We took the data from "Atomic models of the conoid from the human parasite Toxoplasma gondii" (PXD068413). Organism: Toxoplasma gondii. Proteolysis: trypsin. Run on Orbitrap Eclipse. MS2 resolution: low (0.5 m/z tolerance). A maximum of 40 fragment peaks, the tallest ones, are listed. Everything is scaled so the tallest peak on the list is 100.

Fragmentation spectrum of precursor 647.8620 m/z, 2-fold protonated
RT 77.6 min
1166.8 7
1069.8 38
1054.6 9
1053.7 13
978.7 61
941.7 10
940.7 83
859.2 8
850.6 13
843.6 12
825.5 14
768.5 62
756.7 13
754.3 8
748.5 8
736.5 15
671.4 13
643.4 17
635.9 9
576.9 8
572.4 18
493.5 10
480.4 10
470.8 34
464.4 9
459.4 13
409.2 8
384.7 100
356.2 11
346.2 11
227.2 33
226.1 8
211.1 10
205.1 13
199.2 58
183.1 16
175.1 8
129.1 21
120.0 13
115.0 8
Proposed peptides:
- KLLDAGFDFLR - 99%
Elemental formula: C61H95N15O16
Precursor mass error: +1.0 ppm
Share of listed intensity explained: 27%
Protein match: Histone lysine methyltransferase, SET, putative (TGME49_292170, S8F0I2)
Residues: 969-979
Protein's organism: Toxoplasma gondii
Precursor neutral mass: 1293.709 Da
Peak annotations:
m/z 940.7: y8
m/z 470.8: y8²⁺ or b4
m/z 736.5: y6-H2O
m/z 825.5: y7
m/z 120.0: imm F
m/z 1053.7: y9
m/z 843.6: b8-NH3
m/z 941.7: y8 isotope
m/z 1054.6: y9 isotope
m/z 754.3: y6
m/z 175.1: y1
m/z 1166.8: y10